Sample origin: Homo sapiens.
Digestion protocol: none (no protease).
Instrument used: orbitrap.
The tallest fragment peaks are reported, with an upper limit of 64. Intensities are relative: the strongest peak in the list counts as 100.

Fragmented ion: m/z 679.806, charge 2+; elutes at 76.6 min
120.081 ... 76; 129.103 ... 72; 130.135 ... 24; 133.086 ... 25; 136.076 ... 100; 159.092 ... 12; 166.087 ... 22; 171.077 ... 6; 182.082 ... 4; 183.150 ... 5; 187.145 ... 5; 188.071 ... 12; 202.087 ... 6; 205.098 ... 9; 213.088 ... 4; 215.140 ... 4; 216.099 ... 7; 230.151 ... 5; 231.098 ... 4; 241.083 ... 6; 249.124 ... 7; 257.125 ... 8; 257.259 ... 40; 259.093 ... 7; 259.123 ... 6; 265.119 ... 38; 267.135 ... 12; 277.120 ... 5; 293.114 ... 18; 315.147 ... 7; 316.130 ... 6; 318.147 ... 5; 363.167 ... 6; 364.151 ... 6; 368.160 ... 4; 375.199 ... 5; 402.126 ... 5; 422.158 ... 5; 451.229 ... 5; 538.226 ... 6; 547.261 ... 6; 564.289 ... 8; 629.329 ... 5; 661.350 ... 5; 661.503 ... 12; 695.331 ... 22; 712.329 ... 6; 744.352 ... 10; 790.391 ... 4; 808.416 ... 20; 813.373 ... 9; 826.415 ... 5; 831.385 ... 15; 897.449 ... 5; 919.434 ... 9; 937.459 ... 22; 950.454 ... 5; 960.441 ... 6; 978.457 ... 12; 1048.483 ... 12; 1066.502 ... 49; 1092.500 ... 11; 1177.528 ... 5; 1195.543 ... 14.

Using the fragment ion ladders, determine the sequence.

A neutral mass of 1357.597 Da follows from the precursor at m/z 679.806 with charge 2+.

y fragments, read from the C-terminus, starting with one water and one proton (19.018):
y1 166.087: +147.069 = F
y? 564.289: +398.202 = a gap of unknown composition
y? 695.331: +131.042 = M
y? 808.416: +113.085 = L/I
y? 937.459: +129.043 = E
y? 1066.502: +129.043 = E
y? 1195.543: +129.041 = E
The whole peptide (MH+) lies 163.06 above the last y ion, matching Y

Beginning at a proton (1.007), read the b ions from the N-terminus:
b2 293.114: +292.107 = maybe E + Y; order not shown
b3 422.158: +129.044 = E

Reading, N- to C-terminus: YEEELM<gap 398.202>F (unresolved stretches are given as masses). L = Leu or Ile.

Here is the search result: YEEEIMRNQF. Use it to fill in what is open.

398.202: RNQ, 398.203 by calculation
Total: 1357.597 Da calculated, 1357.597 Da from the precursor.

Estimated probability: 0.99
Peak identities: 166.087 (y1), 564.289 (y4), 695.331 (y5), 808.416 (y6), 937.459 (y7), 1066.502 (y8), 1195.543 (y9), 293.114 (b2), 422.158 (b3), 277.120 (y2-NH3), 547.261 (y4-NH3), 1048.483 (y8-H2O), 1177.528 (y9-H2O), 265.119 (a2), 231.098 (int EE-CO), 241.083 (int EE-H2O), 259.093 (int EE), 120.081 (F immonium), 136.076 (Y immonium)